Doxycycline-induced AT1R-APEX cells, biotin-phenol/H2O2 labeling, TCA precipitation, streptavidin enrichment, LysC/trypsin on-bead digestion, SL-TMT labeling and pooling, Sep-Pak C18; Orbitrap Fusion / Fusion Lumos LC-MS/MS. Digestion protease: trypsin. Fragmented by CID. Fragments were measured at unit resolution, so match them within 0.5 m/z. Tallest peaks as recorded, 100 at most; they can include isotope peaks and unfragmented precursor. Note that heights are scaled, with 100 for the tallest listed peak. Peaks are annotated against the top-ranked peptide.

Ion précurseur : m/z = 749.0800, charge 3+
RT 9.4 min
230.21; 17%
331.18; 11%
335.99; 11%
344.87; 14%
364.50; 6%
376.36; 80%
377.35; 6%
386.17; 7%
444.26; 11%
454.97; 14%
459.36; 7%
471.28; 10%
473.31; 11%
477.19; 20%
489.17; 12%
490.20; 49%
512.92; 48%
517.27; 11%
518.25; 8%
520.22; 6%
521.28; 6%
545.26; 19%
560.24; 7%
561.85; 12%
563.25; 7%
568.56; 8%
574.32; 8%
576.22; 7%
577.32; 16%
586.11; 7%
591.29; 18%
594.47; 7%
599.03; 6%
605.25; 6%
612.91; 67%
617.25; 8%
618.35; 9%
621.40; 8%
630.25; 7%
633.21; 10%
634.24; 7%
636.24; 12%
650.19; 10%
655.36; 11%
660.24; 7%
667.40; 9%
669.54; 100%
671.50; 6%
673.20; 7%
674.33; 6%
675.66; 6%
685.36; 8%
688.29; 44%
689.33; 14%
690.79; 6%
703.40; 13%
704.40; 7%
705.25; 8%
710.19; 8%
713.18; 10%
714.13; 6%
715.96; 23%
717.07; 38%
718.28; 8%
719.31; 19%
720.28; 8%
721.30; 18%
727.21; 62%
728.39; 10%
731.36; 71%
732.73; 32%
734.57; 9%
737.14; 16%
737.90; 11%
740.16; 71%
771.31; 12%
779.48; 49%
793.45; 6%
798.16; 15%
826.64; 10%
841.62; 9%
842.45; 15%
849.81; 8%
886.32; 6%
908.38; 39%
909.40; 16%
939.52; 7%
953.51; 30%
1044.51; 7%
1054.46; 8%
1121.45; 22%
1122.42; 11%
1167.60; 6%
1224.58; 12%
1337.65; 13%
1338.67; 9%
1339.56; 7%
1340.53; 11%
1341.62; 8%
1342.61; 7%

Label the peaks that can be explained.
376.36 is y1 +K[TMT6plex] | 477.19 is y2 +T | 591.29 is y3 +N | 688.29 is y4 +P | 908.38 is y6 +YG | 512.92 is b7^2 | 577.32 is b8^2 +E | 1224.58 is b9 +A | 612.91 is b9^2 | 1337.65 is b10 +I | 669.54 is b10^2 | 779.48 is b12^2 +YG | 471.28 is a2 | 655.36 is a4 | 377.35 is y1 13C | 689.33 is y4 13C | 1338.67 is b10 13C

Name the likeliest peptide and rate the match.
[TMT6plex]-LRPSPEDEAIYGPNTK[TMT6plex]
Certainty: almost certain, 99%

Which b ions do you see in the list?
b7, b8, b9, b10 and b12.

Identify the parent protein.
Tight junction protein 2 (TJP2, Q9UDY2), residues 496 to 511.